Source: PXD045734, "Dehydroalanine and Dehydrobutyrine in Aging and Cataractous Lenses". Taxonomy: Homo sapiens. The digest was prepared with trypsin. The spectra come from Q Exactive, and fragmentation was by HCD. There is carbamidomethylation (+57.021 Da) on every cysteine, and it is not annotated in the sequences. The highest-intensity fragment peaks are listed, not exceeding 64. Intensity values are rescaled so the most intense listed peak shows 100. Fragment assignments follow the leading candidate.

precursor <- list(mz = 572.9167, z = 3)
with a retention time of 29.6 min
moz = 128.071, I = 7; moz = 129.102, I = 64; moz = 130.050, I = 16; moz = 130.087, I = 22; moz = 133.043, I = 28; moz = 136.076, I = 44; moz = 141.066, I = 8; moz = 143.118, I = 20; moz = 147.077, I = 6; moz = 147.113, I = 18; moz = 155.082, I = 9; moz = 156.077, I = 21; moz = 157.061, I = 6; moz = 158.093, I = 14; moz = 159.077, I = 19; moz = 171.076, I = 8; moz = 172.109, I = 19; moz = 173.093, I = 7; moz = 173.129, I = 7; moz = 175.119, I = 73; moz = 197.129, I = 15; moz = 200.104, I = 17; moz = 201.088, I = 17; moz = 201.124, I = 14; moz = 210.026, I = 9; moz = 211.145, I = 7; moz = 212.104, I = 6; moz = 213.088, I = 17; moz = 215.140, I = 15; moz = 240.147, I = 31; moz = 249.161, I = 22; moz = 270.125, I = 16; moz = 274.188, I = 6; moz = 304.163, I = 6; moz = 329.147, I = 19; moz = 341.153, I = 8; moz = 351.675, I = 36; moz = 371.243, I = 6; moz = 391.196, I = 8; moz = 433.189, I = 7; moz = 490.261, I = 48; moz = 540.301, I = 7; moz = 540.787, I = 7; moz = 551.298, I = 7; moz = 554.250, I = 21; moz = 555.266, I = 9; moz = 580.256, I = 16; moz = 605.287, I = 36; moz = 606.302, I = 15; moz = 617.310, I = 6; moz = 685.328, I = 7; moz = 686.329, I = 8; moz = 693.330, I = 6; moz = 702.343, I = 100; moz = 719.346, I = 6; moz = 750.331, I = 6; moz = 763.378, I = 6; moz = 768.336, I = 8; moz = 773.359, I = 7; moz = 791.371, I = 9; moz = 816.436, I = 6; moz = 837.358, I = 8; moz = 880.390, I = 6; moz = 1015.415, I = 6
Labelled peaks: 133.04 = imm. C(cam) | 158.09 = y_1-NH3 | 175.12 = y_1 | 240.15 = b_2-CH4SO | 304.16 = y_2 | 341.15 = b_5 2+ | 351.68 = y_6 2+ | 391.20 = y_3 | 433.19 = b_3 | 490.26 = y_4 | 580.26 = b_4 | 605.29 = y_5 | 617.31 = b_5-CH4SO | 685.33 = y_6-NH3 | 702.34 = y_6 | 750.33 = b_6-H2O | 768.34 = b_6 | 791.37 = b_7-CH4SO | 837.36 = b_7-H2O | 1015.42 = b_8
Best candidate: RM[Oxidation]EFTSSCPN[Deamidated]VSER (0.99)
PTMs: oxidation on M2 and deamidation on N10 | Chemical formula: C68H109N21O27S2 | Calculated mass: 1715.7243 Da | Share of listed intensity explained: 44% | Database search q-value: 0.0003 | Protein's organism: Homo sapiens | Measured neutral mass: 1715.728 Da